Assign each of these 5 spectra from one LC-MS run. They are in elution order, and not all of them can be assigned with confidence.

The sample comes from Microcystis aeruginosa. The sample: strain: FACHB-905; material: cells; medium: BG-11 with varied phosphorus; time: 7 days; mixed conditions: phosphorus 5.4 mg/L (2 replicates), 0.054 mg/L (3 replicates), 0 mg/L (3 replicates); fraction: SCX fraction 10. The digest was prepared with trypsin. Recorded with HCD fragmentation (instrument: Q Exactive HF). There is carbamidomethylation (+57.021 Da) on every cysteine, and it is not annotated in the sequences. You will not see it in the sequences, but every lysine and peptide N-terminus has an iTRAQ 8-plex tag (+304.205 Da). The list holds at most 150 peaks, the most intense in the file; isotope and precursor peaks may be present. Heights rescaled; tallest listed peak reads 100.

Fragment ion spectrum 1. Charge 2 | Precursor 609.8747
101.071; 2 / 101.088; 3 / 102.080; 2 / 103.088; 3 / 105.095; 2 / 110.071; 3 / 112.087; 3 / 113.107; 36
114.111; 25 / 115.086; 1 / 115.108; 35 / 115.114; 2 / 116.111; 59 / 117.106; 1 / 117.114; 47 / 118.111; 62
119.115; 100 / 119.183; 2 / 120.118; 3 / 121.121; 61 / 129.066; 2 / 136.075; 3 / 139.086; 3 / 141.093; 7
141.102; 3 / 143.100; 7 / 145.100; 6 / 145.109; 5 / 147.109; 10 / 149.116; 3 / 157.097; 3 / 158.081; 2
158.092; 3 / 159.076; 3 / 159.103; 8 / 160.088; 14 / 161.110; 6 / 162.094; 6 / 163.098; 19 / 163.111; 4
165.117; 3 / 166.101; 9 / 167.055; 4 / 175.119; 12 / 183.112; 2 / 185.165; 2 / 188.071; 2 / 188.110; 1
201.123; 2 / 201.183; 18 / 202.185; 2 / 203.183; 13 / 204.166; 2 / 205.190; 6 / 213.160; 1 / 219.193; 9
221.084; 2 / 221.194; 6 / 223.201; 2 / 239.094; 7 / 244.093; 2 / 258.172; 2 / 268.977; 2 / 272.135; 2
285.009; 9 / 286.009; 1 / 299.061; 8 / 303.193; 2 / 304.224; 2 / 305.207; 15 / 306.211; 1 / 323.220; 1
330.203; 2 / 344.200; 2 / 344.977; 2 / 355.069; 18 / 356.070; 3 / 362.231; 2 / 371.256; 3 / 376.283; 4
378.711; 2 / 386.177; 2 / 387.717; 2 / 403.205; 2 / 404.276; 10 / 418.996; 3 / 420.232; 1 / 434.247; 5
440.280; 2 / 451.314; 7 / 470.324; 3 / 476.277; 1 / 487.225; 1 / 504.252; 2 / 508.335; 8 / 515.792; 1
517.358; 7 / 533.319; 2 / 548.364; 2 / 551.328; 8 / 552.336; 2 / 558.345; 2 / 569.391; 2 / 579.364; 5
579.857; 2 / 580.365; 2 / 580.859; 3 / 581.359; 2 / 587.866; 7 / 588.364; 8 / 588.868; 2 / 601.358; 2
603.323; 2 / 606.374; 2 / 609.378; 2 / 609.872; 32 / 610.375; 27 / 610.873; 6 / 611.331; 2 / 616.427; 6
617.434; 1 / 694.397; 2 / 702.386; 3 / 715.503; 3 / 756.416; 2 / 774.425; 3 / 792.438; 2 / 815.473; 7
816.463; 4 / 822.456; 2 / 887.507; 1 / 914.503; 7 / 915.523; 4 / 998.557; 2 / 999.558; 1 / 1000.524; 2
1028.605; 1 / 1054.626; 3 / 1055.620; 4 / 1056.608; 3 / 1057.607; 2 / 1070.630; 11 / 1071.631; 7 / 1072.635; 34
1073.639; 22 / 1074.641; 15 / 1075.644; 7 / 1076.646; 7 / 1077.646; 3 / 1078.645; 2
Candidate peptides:
1) VIVVTGGNR [high, 90%]
Matched intensity: 45%
Interpreted peaks: 112.087 imm. R-NH3; 113.107 reporter ion; 114.111 reporter ion; 115.108 reporter ion; 115.114 reporter ion; 116.111 reporter ion; 117.106 reporter ion; 117.114 reporter ion; 118.111 reporter ion; 119.115 reporter ion; 120.118 reporter ion; 121.121 reporter ion; 158.092 y1-NH3; 175.119 y1; 272.135 y2-NH3; 376.283 a1; 386.177 y4-NH3; 403.205 y4; 404.276 b1; 487.225 y5-NH3; 504.252 y5; 517.358 b2; 601.358 prec-NH3(2+); 603.323 y6; 616.427 b3; 617.434 b3 iso1; 702.386 y7; 715.503 b4; 815.473 y8

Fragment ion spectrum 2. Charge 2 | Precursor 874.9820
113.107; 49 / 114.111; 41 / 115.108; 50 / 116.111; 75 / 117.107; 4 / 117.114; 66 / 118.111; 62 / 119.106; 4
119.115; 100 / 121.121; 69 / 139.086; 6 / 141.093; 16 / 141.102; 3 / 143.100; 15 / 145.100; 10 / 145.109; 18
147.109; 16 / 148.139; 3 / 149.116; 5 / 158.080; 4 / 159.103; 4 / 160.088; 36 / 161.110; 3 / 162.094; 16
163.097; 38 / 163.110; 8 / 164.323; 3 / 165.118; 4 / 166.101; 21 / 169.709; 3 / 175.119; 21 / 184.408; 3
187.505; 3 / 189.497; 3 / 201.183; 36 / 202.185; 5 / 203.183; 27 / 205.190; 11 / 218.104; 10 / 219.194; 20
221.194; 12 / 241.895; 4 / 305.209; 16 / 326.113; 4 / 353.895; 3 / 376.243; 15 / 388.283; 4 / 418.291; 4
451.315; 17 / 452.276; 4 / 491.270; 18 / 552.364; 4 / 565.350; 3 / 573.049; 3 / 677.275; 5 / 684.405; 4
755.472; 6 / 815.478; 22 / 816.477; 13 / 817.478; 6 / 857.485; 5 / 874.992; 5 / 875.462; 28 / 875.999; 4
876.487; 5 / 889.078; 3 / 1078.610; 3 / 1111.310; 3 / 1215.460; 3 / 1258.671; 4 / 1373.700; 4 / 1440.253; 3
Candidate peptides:
1) ADGSGTTGVFTK [high, 90%]
Matched intensity: 53%
Interpreted peaks: 113.107 reporter ion; 114.111 reporter ion; 115.108 reporter ion; 116.111 reporter ion; 117.107 reporter ion; 117.114 reporter ion; 118.111 reporter ion; 119.106 reporter ion; 119.115 reporter ion; 121.121 reporter ion; 305.209 whole tag; 376.243 b1; 451.315 y1; 491.270 b2; 552.364 y2; 1258.671 y10; 1373.700 y11

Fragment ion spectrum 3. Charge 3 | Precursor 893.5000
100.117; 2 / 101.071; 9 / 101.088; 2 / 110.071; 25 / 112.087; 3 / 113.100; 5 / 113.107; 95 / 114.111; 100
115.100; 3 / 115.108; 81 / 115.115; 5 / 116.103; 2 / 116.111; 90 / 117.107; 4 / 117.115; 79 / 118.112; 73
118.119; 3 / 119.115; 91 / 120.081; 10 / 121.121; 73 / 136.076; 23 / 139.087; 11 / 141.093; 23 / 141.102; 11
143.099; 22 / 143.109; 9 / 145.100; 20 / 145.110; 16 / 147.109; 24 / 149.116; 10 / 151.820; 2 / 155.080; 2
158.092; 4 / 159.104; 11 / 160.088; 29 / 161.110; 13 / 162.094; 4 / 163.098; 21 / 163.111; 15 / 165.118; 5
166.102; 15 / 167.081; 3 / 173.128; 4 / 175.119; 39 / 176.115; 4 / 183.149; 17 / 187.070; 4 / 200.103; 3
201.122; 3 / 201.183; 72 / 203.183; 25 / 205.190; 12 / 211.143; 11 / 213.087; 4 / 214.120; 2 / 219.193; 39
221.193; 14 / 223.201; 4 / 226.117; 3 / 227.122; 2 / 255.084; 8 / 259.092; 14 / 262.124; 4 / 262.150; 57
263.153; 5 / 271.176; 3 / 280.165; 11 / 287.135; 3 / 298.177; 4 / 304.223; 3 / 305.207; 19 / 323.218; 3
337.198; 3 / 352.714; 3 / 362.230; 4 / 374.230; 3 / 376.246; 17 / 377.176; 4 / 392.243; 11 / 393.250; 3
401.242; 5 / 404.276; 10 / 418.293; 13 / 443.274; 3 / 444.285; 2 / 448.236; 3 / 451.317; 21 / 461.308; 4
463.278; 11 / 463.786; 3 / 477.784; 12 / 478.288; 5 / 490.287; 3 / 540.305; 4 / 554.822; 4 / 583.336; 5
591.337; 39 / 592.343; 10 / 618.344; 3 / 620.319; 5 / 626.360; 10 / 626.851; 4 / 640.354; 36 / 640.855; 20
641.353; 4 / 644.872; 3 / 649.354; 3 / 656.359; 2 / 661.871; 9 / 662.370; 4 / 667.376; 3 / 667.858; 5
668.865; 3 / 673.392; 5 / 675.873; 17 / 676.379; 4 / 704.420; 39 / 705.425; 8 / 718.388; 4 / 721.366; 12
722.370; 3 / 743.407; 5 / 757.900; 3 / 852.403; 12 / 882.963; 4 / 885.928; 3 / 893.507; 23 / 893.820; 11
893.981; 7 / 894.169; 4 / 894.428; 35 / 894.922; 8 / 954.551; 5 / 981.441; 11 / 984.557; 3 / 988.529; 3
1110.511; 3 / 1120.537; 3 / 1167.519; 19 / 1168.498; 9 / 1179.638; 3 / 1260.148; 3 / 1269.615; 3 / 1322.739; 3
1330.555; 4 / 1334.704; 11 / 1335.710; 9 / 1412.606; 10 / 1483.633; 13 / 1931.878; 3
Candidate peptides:
1) SAQLPISLETPIGKEEDSR [very high, 99%]
Matched intensity: 47%
Interpreted peaks: 101.071 imm. Q; 112.087 imm. R-NH3; 113.107 reporter ion; 114.111 reporter ion; 115.108 reporter ion; 115.115 reporter ion; 116.103 reporter ion; 116.111 reporter ion; 117.107 reporter ion; 117.115 reporter ion; 118.112 reporter ion; 118.119 reporter ion; 119.115 reporter ion; 121.121 reporter ion; 158.092 y1-NH3; 175.119 y1; 262.150 y2; 263.153 y2 iso1; 377.176 y3; 392.243 b1; 393.250 b1 iso1; 463.278 b2; 591.337 b3; 592.343 b3 iso1; 667.858 y9(2+); 704.420 b4; 705.425 b4 iso1; 718.388 y10(2+); 882.963 y13(2+); 984.557 b7-NH3; 1334.704 y9; 1335.710 y9 iso1

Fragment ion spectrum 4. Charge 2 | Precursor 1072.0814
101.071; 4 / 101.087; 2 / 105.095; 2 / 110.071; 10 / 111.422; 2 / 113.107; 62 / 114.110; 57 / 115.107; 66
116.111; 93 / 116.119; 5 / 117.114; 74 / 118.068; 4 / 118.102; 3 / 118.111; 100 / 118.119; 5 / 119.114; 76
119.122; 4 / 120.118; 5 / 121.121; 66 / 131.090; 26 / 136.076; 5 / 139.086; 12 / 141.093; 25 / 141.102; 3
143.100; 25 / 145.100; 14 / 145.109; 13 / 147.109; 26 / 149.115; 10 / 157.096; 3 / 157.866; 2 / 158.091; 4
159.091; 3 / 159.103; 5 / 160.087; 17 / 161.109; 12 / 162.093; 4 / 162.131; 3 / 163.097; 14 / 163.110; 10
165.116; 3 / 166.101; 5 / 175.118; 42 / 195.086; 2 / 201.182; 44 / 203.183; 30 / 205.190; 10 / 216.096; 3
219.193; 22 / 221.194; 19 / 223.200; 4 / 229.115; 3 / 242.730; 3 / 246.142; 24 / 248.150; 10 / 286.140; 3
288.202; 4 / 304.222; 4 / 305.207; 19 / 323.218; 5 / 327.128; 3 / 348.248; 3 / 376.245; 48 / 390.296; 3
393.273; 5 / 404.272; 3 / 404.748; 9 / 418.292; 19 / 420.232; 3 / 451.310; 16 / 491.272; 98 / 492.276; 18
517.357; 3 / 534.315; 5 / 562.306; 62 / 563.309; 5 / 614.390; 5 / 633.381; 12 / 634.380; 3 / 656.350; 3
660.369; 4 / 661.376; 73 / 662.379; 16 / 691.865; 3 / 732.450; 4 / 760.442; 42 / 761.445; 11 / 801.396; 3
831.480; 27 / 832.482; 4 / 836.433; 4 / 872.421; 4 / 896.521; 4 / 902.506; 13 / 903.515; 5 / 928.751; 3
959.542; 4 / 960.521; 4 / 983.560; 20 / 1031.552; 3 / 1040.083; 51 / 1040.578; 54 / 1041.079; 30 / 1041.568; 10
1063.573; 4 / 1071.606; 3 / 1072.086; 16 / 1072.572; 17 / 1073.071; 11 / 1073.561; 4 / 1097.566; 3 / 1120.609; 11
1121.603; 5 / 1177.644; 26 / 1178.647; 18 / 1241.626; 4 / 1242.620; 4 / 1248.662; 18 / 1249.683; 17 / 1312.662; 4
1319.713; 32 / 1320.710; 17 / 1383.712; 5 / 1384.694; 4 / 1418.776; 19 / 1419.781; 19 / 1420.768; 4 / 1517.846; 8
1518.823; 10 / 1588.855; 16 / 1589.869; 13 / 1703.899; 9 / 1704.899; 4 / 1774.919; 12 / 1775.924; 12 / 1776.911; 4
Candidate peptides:
1) ADAVVSAGHSGAAMAAALLR [low, 55%]
2) ADAVVASGHSGAAMAAALLR [low, 40%]
The order of two neighbouring residues is in doubt.
Interpreted peaks for the first candidate: 110.071 imm. H; 113.107 reporter ion; 114.110 reporter ion; 115.107 reporter ion; 116.111 reporter ion; 116.119 reporter ion; 117.114 reporter ion; 118.102 reporter ion; 118.111 reporter ion; 118.119 reporter ion; 119.114 reporter ion; 119.122 reporter ion; 120.118 reporter ion; 121.121 reporter ion; 158.091 y1-NH3; 175.118 y1; 216.096 internal SAG; 288.202 y2; 305.207 whole tag; 348.248 a1; 376.245 b1; 491.272 b2; 492.276 b2 iso1; 534.315 a3; 562.306 b3; 563.309 b3 iso1; 614.390 y6; 633.381 a4; 634.380 a4 iso1; 661.376 b4; 662.379 b4 iso1; 732.450 a5; 760.442 b5; 761.445 b5 iso1; 836.433 b16(2+); 1031.552 y11; 1063.573 prec-NH3(2+); 1383.712 y15

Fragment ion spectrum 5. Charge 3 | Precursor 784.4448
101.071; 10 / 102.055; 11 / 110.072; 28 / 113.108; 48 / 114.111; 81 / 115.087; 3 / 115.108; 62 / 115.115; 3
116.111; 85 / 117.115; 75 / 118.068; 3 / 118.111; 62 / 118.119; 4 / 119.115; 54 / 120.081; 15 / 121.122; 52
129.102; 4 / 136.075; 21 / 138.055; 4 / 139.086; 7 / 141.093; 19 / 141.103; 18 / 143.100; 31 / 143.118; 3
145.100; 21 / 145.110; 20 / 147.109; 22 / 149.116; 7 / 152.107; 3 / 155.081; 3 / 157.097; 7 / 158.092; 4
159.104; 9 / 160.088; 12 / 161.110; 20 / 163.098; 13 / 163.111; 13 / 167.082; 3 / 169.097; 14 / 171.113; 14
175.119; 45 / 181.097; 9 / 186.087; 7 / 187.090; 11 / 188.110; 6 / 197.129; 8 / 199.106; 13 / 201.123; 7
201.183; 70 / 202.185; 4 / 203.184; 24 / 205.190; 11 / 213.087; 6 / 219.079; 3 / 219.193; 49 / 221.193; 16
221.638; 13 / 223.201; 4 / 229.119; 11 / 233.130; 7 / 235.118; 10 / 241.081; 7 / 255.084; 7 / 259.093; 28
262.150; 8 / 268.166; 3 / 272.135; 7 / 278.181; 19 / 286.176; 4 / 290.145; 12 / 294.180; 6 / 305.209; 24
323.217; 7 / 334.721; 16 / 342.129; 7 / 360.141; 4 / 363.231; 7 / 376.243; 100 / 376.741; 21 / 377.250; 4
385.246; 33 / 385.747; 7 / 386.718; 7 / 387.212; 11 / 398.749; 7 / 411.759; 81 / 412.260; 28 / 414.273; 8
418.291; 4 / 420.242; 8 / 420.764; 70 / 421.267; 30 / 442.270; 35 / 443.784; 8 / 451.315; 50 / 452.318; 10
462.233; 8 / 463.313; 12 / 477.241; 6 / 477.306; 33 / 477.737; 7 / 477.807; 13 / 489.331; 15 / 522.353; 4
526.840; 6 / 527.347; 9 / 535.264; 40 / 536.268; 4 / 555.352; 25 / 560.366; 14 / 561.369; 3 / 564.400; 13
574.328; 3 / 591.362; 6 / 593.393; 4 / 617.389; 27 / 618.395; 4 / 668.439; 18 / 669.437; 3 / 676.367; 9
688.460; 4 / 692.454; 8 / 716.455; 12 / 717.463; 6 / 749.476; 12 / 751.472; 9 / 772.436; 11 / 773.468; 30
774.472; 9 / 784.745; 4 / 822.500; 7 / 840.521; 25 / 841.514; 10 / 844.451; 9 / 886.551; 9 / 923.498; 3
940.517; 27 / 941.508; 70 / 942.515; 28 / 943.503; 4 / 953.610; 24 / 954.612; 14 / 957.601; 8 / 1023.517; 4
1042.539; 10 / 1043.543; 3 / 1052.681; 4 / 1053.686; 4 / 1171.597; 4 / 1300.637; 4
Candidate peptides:
1) HLLTALVEETPAPTITANR [very high, 99%]
Matched intensity: 52%
Interpreted peaks: 102.055 imm. E; 110.072 imm. H; 113.108 reporter ion; 114.111 reporter ion; 115.108 reporter ion; 115.115 reporter ion; 116.111 reporter ion; 117.115 reporter ion; 118.111 reporter ion; 118.119 reporter ion; 119.115 reporter ion; 121.122 reporter ion; 158.092 y1-NH3; 175.119 y1; 221.638 b1(2+); 268.166 internal LTA-H2O; 272.135 y2-NH3; 278.181 b2(2+); 286.176 internal LTA; 305.209 whole tag; 334.721 b3(2+); 342.129 internal EET-H2O; 360.141 internal EET; 376.243 b4-H2O(2+); 376.741 b4-H2O(2+) iso1; 385.246 b4(2+); 385.747 b4(2+) iso1; 386.718 y7(2+); 411.759 b5-H2O(2+); 412.260 b5-H2O(2+) iso1; 414.273 a1; 420.764 b5(2+); 421.267 b5(2+) iso1; 442.270 b1; 477.306 b6(2+); 477.807 b6(2+) iso1; 526.840 b7(2+); 555.352 b2; 574.328 y5; 591.362 b8(2+); 668.439 b3; 669.437 b3 iso1; 751.472 b4-H2O; 840.521 b5; 923.498 y9-NH3; 940.517 y9; 953.610 b6; 954.612 b6 iso1; 1052.681 b7; 1053.686 b7 iso1